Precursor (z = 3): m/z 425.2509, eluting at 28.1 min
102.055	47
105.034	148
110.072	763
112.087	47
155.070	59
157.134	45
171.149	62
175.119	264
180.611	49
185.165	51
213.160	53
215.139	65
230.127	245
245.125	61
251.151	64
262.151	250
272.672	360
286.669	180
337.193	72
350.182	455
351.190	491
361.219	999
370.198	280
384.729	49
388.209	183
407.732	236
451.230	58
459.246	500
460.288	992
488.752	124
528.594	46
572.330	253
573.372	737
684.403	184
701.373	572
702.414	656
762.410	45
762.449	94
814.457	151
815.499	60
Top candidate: HIHALELVVSR
Estimated confidence: 0.99
Other candidates: none in contention
Modified residues: none
Formula: C57H96N18O15
Precursor error: +0.5 ppm
Backbone bonds with an ion: 9 of 10
Interpreted peaks:
| m/z | ion |
|---|---|
| 102.055 | imm(E) |
| 110.072 | imm(H) |
| 112.087 | imm(R-NH3) |
| 175.119 | y1 |
| 185.165 | internal-LV-CO |
| 213.160 | internal-LV |
| 230.127 | b4++ |
| 245.125 | y2-NH3 |
| 251.151 | b2 |
| 262.151 | y2 |
| 286.669 | b5++ |
| 351.190 | b6++ |
| 361.219 | y3 |
| 370.198 | b3-H2O |
| 388.209 | b3 |
| 407.732 | b7++ |
| 451.230 | internal-HALE |
| 459.246 | b4 |
| 460.288 | y4 |
| 572.330 | b5 |
| 573.372 | y5 |
| 684.403 | y6-H2O |
| 701.373 | b6 |
| 702.414 | y6 |
| 814.457 | b7 |
| 815.499 | y7 |

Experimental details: The material is from Homo sapiens. Recorded for this sample: strain: U2OS; material: cells; extract: SUMO-modified peptides enriched; method: Q Exactive HF, fractionated; fraction: fraction 6. Digestion of the proteins employed trypsin. Acquired with HCD fragmentation.